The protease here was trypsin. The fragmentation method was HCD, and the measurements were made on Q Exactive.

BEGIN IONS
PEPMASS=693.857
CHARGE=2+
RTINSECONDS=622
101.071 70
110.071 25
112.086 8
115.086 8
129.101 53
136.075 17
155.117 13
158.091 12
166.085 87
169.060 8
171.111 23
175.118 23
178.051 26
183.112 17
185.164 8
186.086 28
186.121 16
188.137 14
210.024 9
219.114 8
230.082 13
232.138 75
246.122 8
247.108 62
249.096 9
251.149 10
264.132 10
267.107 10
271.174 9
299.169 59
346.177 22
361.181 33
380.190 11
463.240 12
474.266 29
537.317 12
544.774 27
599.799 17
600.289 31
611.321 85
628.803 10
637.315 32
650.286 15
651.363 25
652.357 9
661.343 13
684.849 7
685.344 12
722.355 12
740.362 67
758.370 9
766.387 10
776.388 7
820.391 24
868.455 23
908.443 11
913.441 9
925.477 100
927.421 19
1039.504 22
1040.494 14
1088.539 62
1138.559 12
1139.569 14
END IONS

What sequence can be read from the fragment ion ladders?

Precursor record: m/z 693.857 | charge 2+ | neutral mass 1385.699 Da.

In the y series, reading runs from the C-terminus and begins at water plus a proton (19.018):
y1 175.118: +156.100 = R
y2 232.138: +57.020 = G
y3 361.181: +129.043 = E
y4 474.266: +113.085 = L/I
y5 611.321: +137.055 = H
y6 740.362: +129.041 = E
y7 868.455: +128.093 = K
y8 925.477: +57.022 = G
y9 1088.539: +163.062 = Y
Last y ion to whole peptide (MH+): 298.17 = unidentified residues

b-ion series, N-terminus onward, starting at 1.007 (a proton):
b2 171.111: +170.104 = a gap consistent with A + V, or G + L/I
b3 299.169: +128.058 = Q
b ion 776.388: +477.219 = unidentified residues
b ion 913.441: +137.053 = H

That gives <170.104>QYGKEHLEGR; these steps do not settle the rest. Each L may be isoleucine.

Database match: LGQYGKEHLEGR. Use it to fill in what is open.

LG accounts for the 170.104 gap (calc. 170.106).
Whole peptide: calculated 1385.705 Da, measured 1385.699.

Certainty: 0.99
Peak identities:
* 101.071 = Imm-Q
* 110.071 = Imm-H
* 112.086 = Imm-R-NH3
* 136.075 = Imm-Y
* 158.091 = y1-NH3
* 171.111 = b2
* 175.118 = y1
* 186.086 = int(GQ)
* 186.121 = int(GK)
* 232.138 = y2
* 249.096 = int(EH-H2O)
* 251.149 = int(HL)
* 267.107 = int(EH)
* 271.174 = a3
* 299.169 = b3
* 361.181 = y3
* 380.190 = int(EHL)
* 463.240 = y8^2+
* 474.266 = y4
* 544.774 = y9^2+
* 599.799 = y10-H2O^2+
* 600.289 = y10-NH3^2+
* 611.321 = y5
* 628.803 = y11-NH3^2+
* 637.315 = y11^2+
* 684.849 = parent-H2O^2+
* 685.344 = parent-NH3^2+
* 722.355 = y6-H2O
* 740.362 = y6
* 758.370 = b7-H2O
* 776.388 = b7
* 868.455 = y7
* 908.443 = y8-NH3
* 913.441 = b8
* 925.477 = y8
* 1088.539 = y9